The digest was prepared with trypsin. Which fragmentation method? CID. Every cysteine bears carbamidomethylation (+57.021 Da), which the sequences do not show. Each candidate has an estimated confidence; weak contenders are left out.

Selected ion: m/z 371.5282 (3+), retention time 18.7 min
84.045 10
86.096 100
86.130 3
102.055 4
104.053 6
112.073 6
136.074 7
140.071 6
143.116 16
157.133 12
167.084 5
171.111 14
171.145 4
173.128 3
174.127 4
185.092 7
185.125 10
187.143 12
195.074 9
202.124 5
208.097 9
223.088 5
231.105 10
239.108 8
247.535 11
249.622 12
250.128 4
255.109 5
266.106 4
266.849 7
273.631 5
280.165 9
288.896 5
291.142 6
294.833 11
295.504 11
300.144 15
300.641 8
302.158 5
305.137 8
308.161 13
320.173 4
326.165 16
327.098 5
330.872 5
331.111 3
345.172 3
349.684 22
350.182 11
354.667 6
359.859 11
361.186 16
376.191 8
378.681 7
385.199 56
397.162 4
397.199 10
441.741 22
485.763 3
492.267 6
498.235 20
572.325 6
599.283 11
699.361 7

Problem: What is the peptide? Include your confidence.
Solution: ETLAVTHGER
Match confidence: near certain, 99%

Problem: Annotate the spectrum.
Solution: imm(L/I) 86.10; y7++ 385.20; y8++ 441.74; y6++ 349.68; y4 498.24; int. AV-CO 143.12; b3-H2O 326.17; y3 361.19; y5++ 300.14; int. AV 171.11; int. LA-CO 157.13; y4++ 249.62; y5 599.28; b4-H2O 397.20; int. LA 185.13; imm(E-H2O) 84.05; y7-H2O++ 376.19; y5-H2O++ 291.14; y9++ 492.27; a1 102.06

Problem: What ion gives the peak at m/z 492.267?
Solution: The ion y9++ gives the peak at m/z 492.267; it corresponds to the last 9 residues (TLAVTHGER), charge 2+.

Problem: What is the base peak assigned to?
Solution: The peak at m/z 86.096 is imm(L/I): the immonium ion of leucine or isoleucine.

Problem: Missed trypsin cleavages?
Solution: None were missed.

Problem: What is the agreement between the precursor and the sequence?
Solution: We calculate m/z 371.5280, so the error is +0.5 ppm.